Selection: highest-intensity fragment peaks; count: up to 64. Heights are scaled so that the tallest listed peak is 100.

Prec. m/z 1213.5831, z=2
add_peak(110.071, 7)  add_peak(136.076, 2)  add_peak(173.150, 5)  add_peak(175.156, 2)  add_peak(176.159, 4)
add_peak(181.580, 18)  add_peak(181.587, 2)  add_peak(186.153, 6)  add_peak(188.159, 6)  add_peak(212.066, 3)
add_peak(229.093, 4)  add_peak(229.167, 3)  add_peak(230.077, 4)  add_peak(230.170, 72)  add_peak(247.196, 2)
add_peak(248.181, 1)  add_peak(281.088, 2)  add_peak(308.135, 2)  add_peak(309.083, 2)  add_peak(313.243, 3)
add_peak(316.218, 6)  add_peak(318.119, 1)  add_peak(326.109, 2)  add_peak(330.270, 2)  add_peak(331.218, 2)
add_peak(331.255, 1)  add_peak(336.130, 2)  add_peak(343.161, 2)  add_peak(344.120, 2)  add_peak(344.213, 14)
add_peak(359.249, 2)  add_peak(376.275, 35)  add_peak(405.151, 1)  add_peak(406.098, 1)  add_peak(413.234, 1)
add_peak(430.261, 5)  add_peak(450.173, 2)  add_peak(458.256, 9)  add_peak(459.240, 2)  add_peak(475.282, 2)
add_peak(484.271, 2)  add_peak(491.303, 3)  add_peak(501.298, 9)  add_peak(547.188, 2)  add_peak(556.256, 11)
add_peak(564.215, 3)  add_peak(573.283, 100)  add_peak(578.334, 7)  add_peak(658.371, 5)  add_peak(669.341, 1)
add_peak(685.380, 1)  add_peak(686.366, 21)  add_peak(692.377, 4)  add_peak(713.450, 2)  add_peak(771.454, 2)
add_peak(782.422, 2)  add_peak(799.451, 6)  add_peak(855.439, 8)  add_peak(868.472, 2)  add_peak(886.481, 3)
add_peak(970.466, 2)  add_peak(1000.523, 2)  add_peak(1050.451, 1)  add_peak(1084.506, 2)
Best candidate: (+229.16)-NNDIISNNNNNDYNSDK(+229.16) - confident, 99%
Formula: C93[13C]8H158N28[15N]2O39
Calculated mass: 2425.1512 Da
Matched intensity: 76%
Backbone bonds with an ion: 14 of 16
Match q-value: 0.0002
Organism: Plasmodium falciparum
Residues the ladder does not order: none
Fragment matches:
- 573.283: b3
- 230.170: cleaved tag
- 376.275: y1
- 686.366: b4
- 344.213: b1
- 556.256: b3-NH3
- 458.256: b2
- 855.439: y5
- 578.334: y3
- 799.451: b5
- 316.218: a1
- 430.261: a2
- 658.371: a4
- 692.377: y4
- 229.093: NN internal
- 230.077: ND internal
- 491.303: y2
- 886.481: b6
- 1000.523: b7
- 771.454: a5
- 970.466: y6
- 343.161: NDI internal
- 1084.506: y7
- 344.120: NND internal
- 868.472: b6-H2O
- 136.076: Y immonium
- 782.422: b5-NH3
- 359.249: y1-NH3
- 669.341: b4-NH3

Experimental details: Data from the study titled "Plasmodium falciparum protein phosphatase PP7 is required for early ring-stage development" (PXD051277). The sample under study is from Plasmodium falciparum 3D7. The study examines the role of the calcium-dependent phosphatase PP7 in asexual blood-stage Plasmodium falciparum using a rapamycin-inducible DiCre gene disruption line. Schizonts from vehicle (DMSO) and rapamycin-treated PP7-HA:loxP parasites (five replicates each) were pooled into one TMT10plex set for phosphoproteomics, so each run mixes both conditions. Experimental condition: strain: 3D7 DiCre PP7-HA:loxP; material: schizonts (saponin-lysed parasite pellet); medium: RPMI 1640 with Albumax II in human erythrocytes; extract: SMOAC phosphopeptide enrichment, basic reversed-phase fractionation; tmt channels: vehicle (DMSO) vs rapamycin-induced PP7 disruption, 5 each; fraction: fraction 4. The digestion used trypsin. Precursors were fragmented using HCD; instrument: Orbitrap Eclipse.